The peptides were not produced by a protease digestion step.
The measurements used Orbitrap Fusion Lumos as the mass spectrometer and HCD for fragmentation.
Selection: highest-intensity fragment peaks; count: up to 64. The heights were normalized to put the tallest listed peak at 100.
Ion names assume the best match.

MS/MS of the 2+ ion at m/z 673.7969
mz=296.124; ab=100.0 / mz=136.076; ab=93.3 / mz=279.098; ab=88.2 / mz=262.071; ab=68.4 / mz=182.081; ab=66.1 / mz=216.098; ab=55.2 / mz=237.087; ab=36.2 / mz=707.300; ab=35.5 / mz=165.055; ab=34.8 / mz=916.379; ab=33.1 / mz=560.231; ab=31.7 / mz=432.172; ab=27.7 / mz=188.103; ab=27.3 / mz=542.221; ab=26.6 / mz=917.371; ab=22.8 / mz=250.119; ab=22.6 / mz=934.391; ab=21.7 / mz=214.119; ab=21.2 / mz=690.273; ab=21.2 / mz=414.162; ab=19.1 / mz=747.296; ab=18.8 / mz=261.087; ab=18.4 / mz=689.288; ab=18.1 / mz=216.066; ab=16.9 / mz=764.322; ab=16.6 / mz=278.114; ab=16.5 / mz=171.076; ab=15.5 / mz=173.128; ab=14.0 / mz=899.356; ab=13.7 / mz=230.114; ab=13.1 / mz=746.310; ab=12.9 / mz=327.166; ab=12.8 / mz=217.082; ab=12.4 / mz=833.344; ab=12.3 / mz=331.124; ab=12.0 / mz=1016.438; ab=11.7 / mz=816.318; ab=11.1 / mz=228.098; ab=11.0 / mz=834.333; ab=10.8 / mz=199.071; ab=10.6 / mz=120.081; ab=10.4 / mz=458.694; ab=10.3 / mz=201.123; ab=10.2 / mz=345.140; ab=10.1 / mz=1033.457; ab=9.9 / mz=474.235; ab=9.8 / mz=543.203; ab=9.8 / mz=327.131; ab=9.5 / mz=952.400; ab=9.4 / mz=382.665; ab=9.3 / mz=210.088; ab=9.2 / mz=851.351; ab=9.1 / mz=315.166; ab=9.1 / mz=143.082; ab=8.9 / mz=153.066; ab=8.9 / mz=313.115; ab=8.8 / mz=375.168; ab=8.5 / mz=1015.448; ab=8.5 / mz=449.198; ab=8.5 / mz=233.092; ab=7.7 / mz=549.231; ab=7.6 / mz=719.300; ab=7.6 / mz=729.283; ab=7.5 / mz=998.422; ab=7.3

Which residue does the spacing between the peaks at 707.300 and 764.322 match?
The separation is 57.022, consistent with glycine (G) at residue mass 57.021.

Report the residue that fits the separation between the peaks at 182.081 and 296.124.
The difference is 114.043, which corresponds to asparagine (N), residue mass 114.043.

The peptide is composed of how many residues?
It has 12 residues.

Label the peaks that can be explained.
182.081,y1 +Y
296.124,y2 +N
216.098,b2 +NT
331.124,b3 +D
432.172,b4 +T
560.231,b5 +Q
707.300,b6 +F
764.322,b7 +G
851.351,b8 +S
952.400,b9 +T
278.114,y2-18
279.098,y2-17
199.071,b2-17
313.115,b3-18
414.162,b4-18
542.221,b5-18
543.203,b5-17
689.288,b6-18
690.273,b6-17
746.310,b7-18
747.296,b7-17
833.344,b8-18
834.333,b8-17
934.391,b9-18
1033.457,b10-18
188.103,a2
173.128,int TV-28
201.123,int TV
214.119,int VN
217.082,int TD
230.114,int TQ
315.166,int TVN
327.131,int DTQ-18
345.140,int DTQ
120.081,imm(F)
136.076,imm(Y)

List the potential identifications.
NTDTQFGSTVNY - firm, 99%

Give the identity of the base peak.
Peak m/z 296.124 -> y2: the last 2 residues (NY), charge 1+.

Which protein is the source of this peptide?
Complement receptor type 1 (CR1, P17927), residues 1471 to 1482.

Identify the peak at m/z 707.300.
m/z: 707.300 | Ion: b6 | Description: the first 6 residues (NTDTQF), charge 1+

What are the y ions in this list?
y1 and y2.